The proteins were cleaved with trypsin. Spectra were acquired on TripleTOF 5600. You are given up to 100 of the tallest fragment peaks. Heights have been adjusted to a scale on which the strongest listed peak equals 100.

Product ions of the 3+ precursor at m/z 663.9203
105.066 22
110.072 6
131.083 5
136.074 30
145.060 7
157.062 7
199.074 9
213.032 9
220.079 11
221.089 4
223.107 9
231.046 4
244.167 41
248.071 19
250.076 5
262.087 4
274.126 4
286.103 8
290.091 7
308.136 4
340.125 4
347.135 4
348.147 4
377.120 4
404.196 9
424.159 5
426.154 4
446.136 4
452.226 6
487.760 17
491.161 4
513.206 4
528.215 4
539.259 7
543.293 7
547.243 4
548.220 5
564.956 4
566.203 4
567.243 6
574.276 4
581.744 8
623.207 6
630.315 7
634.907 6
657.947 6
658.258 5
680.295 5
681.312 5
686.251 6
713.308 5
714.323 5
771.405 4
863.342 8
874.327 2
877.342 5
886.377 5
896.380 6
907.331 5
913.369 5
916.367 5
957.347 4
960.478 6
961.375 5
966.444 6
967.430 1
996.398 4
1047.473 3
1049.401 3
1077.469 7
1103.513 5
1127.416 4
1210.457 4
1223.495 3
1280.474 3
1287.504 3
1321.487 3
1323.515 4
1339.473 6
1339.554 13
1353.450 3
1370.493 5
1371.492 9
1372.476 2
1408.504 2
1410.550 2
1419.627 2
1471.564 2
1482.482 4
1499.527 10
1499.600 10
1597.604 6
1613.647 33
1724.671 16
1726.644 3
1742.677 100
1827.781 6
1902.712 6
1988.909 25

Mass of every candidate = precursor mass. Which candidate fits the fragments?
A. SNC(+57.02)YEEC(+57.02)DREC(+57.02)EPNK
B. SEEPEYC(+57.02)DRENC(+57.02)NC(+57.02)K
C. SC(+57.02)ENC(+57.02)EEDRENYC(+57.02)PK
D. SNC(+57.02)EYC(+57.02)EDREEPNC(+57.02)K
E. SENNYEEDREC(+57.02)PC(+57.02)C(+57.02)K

Selected: C, SC(+57.02)ENC(+57.02)EEDRENYC(+57.02)PK.

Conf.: 99%
What each peak is: {"1742.68": "y13", "244.17": "y2", "1613.65": "y12", "136.07": "imm Y", "248.07": "b2", "1724.67": "y13-H2O", "1339.55": "y10", "220.08": "a2", "1499.60": "y11", "404.20": "y3", "863.34": "y13-NH3++", "634.91": "y14+++", "966.44": "y7", "1902.71": "y14", "681.31": "y5", "491.16": "b4"}